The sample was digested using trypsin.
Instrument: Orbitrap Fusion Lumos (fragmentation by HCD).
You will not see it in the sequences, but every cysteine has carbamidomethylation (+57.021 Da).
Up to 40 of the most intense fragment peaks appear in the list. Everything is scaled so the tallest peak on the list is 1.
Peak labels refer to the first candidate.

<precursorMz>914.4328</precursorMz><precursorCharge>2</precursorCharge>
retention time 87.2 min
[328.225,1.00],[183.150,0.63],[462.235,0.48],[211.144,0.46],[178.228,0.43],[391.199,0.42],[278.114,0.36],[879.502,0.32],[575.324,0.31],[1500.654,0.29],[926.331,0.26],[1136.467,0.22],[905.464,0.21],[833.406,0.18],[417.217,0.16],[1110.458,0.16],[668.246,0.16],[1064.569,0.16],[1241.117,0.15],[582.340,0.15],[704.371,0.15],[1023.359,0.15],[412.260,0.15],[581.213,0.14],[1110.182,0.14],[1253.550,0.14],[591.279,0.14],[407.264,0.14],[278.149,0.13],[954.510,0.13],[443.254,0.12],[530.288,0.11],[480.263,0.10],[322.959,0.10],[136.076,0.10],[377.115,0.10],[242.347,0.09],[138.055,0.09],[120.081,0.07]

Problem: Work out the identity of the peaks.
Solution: 328.225 [y(3) +PIV]; 443.254 [y(4) +D]; 1253.550 [y(11)]; 278.114 [b(2) +YN]; 391.199 [b(3) +L]; 462.235 [b(4) +A]; 575.324 [b(5) +I]; 704.371 [b(6) +E]; 833.406 [b(7) +E]; 1500.654 [b(13)]; 183.150 [int(PI-CO)]; 211.144 [int(PI)]; 377.115 [int(ESC)]; 412.260 [int(NLAI)]; 120.081 [F immonium]; 136.076 [Y immonium]

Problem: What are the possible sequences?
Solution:
  YNLAIEESCTFGDPIV (99%)